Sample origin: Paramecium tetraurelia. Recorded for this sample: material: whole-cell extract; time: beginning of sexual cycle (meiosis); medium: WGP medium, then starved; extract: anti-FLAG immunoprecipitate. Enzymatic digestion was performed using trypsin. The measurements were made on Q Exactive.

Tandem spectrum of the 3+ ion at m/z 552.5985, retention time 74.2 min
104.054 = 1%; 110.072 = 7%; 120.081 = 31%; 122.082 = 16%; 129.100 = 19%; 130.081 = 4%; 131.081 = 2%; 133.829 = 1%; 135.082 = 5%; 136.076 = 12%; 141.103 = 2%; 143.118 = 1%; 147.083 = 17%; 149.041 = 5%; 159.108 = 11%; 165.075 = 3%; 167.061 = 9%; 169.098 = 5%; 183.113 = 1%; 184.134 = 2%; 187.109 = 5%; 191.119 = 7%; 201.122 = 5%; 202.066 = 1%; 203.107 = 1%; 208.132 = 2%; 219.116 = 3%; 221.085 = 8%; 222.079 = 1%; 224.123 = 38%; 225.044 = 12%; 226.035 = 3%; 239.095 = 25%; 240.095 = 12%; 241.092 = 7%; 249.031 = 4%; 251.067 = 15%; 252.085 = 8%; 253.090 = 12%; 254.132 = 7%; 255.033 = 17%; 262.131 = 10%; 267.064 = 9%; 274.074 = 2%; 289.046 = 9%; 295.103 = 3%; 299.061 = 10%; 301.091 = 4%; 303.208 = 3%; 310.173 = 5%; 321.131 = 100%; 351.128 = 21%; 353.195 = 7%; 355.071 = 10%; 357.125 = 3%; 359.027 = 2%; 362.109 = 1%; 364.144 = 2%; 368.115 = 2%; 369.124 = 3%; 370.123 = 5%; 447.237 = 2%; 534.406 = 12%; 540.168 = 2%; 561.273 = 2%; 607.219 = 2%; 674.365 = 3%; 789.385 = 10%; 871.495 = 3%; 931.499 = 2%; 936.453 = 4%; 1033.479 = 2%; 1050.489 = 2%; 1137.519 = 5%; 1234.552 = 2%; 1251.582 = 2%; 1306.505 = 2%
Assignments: 224.12 -> y3 2+, 120.08 -> immonium F, 136.08 -> immonium Y, 789.39 -> y6, 110.07 -> immonium H, 169.10 -> b2-H2O, 1137.52 -> y9, 310.17 -> y2, 187.11 -> b2, 936.45 -> y7, 674.37 -> y5, 447.24 -> y3, 1033.48 -> y8-NH3, 1234.55 -> y10-NH3, 561.27 -> y4, 1251.58 -> y10, 1050.49 -> y8
Matches:
  VSAFNSNFDINHYK (prob. 99%)
Mods: none
Formula: C75H106N20O23
Bond coverage: 10 of 13
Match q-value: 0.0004
Measured neutral mass: 1654.774 Da
Order not fixed by the main ion series: V1-S2, A3-F4, Y13-K14